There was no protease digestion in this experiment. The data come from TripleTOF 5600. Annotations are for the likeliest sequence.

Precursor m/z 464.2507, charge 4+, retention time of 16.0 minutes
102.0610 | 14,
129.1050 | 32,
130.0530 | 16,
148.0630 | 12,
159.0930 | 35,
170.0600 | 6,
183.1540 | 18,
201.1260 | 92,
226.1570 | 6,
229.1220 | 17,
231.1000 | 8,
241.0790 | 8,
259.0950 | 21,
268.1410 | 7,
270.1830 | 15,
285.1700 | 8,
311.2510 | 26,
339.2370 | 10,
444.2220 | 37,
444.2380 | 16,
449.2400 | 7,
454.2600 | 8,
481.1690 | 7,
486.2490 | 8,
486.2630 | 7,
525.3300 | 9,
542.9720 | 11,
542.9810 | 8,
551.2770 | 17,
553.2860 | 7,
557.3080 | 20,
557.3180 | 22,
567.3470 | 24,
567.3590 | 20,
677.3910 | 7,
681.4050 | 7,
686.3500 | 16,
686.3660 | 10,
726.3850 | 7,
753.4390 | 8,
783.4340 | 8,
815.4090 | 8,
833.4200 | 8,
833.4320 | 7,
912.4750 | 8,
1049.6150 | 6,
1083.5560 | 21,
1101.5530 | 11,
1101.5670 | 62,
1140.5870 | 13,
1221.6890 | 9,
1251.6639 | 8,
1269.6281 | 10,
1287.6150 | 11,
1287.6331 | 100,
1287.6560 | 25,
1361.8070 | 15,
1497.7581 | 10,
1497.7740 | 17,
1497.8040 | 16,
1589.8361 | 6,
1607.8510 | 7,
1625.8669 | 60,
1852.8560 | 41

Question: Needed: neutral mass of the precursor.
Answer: With 1.00728 as the proton mass, (m/z − 1.00728) × 4 = 1852.974 Da.

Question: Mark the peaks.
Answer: y_1+ = 148.0630; y_9+ = 1101.5530; y_9++ = 551.2770; y_10+ = 1287.6331; y_12+ = 1497.7740; y_13+ = 1625.8669; b_2+ = 229.1220; b_4+ = 454.2600; b_5+ = 567.3470; b_6+ = 753.4390; b_10+ = 1221.6890; y_1-H2O+ = 130.0530; y_2-H2O+ = 259.0950; y_9-H2O+ = 1083.5560; y_10-H2O+ = 1269.6281; y_13-H2O+ = 1607.8510; a_2+ = 201.1260; int. KP = 226.1570; int. QR = 285.1700; int. IKP = 339.2370; int. KEVE = 486.2630; Imm-W = 159.0930

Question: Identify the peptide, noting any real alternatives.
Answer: DIKPIWQRPSKEVEE, probability 99%